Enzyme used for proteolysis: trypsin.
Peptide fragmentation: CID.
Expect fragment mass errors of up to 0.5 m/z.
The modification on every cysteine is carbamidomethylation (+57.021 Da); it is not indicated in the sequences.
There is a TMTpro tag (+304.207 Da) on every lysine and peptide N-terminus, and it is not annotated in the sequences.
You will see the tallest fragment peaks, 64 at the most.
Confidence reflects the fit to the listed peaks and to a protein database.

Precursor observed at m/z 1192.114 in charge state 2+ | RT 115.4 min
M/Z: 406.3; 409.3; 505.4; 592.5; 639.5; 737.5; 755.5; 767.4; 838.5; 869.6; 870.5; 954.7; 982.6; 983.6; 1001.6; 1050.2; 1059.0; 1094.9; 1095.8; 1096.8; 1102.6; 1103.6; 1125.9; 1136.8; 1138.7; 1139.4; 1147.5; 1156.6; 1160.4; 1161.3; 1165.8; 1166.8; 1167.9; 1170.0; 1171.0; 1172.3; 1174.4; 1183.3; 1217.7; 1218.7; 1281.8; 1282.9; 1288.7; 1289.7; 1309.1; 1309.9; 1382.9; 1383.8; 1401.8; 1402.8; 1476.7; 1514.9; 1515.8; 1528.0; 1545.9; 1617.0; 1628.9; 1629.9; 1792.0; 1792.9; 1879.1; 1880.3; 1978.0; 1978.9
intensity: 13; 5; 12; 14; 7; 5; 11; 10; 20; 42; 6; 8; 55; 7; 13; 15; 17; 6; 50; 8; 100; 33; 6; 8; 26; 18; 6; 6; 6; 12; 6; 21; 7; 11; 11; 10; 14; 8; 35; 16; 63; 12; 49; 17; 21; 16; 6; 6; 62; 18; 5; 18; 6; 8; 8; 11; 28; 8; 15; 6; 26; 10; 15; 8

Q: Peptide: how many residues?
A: Peptide length = 18 residues.

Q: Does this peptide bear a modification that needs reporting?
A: None to report.

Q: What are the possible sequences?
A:
* TVSYNILADTYAQTEFSR [99%]

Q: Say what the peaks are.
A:
  406.3 b1+
  409.3 y3+
  505.4 b2+
  592.5 b3+
  639.5 y5+
  737.5 b4-H2O+
  755.5 b4+
  767.4 y6+
  838.5 y7+
  869.6 b5+
  870.5 b5+ M+1
  954.7 a6+
  982.6 b6+
  1001.6 y8+
  1095.8 b7+
  1096.8 b7+ M+1
  1102.6 y9+
  1103.6 y9+ M+1
  1166.8 b8+
  1167.9 b8+ M+1
  1183.3 prec-H2O++
  1217.7 y10+
  1218.7 y10+ M+1
  1281.8 b9+
  1282.9 b9+ M+1
  1288.7 y11+
  1289.7 y11+ M+1
  1382.9 b10+
  1401.8 y12+
  1402.8 y12+ M+1
  1514.9 y13+
  1515.8 y13+ M+1
  1528.0 b11-H2O+
  1545.9 b11+
  1617.0 b12+
  1628.9 y14+
  1629.9 y14+ M+1
  1792.0 y15+
  1792.9 y15+ M+1
  1879.1 y16+
  1880.3 y16+ M+1
  1978.0 y17+
  1978.9 y17+ M+1

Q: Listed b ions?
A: b1, b2, b3, b4, b5, b6, b7, b8, b9, b10, b11 and b12.

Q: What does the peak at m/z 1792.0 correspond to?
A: The identity of the m/z 1792.0 peak is y15+: the last 15 residues (YNILADTYAQTEFSR), charge 1+.

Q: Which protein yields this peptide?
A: 2',5'-phosphodiesterase 12 (PDE12, Q6L8Q7), residues 297 to 314.

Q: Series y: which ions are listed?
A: y3, y5, y6, y7, y8, y9, y10, y11, y12, y13, y14, y15, y16 and y17.